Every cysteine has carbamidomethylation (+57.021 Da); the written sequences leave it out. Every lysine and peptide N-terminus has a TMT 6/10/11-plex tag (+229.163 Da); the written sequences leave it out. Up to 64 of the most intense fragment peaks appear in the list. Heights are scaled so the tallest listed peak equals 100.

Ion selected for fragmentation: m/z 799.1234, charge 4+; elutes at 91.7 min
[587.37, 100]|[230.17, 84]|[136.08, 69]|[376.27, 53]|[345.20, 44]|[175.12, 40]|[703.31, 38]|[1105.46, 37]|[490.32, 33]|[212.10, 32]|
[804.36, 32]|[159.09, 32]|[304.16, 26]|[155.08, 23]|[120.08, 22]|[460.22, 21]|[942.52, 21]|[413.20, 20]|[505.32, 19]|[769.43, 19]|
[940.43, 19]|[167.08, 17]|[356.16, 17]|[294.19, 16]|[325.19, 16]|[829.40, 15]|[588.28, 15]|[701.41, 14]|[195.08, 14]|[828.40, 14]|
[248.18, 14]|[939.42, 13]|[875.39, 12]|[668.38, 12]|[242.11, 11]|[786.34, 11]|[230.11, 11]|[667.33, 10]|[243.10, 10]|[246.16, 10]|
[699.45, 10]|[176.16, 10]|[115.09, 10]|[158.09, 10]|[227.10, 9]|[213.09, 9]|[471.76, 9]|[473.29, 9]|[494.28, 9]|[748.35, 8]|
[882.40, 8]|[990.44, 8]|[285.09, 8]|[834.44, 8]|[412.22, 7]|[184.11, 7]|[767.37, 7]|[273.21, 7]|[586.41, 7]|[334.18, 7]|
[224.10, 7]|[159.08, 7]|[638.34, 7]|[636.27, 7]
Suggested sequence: N[Deamidated]DQDTWDYTNPNLSGQGDPGSNPNK
Probability: 0.99
Modified residues: deamidation on N1; Formula: C129[13C]8H203N35[15N]2O51; Calculated monoisotopic mass: 3192.4638 Da; Precursor error: +0.2 ppm; Explained intensity: 63%; Cleavages seen: 12 of 24; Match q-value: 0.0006; From protein: Heterogeneous nuclear ribonucleoprotein L (HNRNPL, P14866); Protein positions: 278-302; Taxon: Homo sapiens; Observed mass: 3192.464 Da; Residues whose order the peaks leave open: Y8-D18, P19-S21
Marked peaks: 136.08: immonium Y; 155.08: int(PG); 159.09: immonium W; 184.11: int(NP-28); 212.10: int(NP); 213.09: int(DP); 224.10: int(PGS-18); 230.17: intact tag; 242.11: int(PGS); 294.19: y3^2; 325.19: int(PNL); 345.20: b1; 356.16: int(PGSN); 376.27: y1; 412.22: int(PNLS); 460.22: b2; 471.76: y7^2; 473.29: y2-17; 490.32: y2; 587.37: y3; 588.28: b3; 701.41: y4; 703.31: b4; 786.34: b5-18; 804.36: b5; 942.52: y7; 990.44: b6; 1105.46: b7

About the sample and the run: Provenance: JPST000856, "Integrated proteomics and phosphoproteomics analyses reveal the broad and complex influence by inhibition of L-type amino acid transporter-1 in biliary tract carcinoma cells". Organism of origin: Homo sapiens. Digestion of the proteins employed trypsin. The mass spectrometer was Q Exactive.